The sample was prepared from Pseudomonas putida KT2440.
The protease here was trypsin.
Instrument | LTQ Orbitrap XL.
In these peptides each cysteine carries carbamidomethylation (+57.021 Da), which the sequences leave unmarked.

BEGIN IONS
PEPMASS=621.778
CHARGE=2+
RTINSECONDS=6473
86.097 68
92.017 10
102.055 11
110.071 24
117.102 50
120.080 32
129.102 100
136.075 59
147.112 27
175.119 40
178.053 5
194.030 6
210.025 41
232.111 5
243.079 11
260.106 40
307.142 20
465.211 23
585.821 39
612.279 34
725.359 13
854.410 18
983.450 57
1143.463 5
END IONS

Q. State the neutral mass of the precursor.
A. 1241.541 Da, calculated as (m/z − 1.00728) × 2.

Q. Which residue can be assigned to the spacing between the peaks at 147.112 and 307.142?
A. The difference is 160.030, which corresponds to cysteine (C) with carbamidomethylation, residue mass 160.031.

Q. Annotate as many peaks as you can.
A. 147.112 = y1; 307.142 = y2; 465.211 = y4; 612.279 = y5; 725.359 = y6; 854.410 = y7; 983.450 = y8; 1143.463 = y9; 260.106 = b2; 129.102 = y1-H2O; 232.111 = a2; 86.097 = imm. L/I; 102.055 = imm. E; 120.080 = imm. F

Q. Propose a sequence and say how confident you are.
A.
- VCEELFSACK (confidence 0.99)

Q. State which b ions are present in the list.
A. b2.